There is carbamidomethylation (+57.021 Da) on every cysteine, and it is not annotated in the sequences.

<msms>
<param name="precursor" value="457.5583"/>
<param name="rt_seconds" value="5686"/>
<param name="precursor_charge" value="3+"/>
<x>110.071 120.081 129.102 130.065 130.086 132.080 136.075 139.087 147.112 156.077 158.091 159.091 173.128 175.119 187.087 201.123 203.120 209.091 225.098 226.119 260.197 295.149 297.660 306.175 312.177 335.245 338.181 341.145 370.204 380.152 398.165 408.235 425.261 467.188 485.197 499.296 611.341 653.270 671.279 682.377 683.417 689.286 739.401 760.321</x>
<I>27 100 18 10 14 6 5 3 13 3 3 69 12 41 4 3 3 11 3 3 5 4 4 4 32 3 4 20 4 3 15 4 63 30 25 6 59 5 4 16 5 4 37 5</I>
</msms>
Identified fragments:
- 110.071: immonium H
- 120.081: immonium F
- 158.091: y1-NH3
- 159.091: immonium W
- 175.119: y1
- 209.091: b2-NH3
- 226.119: b2
- 295.149: y2-NH3
- 297.660: y4-NH3²⁺
- 306.175: y4²⁺
- 312.177: y2
- 341.145: b3
- 370.204: y6²⁺
- 380.152: b4-H2O
- 398.165: b4
- 408.235: y3-NH3
- 425.261: y3
- 467.188: b5-H2O
- 485.197: b5
- 611.341: y4
- 671.279: b7-H2O
- 682.377: y5
- 689.286: b7
- 739.401: y6
- 760.321: b8
Leading candidate: KN(-17.03)DGSFGAWLHR
Certainty: leaning, 75%
Other candidates: anything else (doubtful, 25%)
Neutral mass: 1369.653 Da

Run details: Proteins were proteolysed with trypsin. Spectra were acquired on Q Exactive Plus.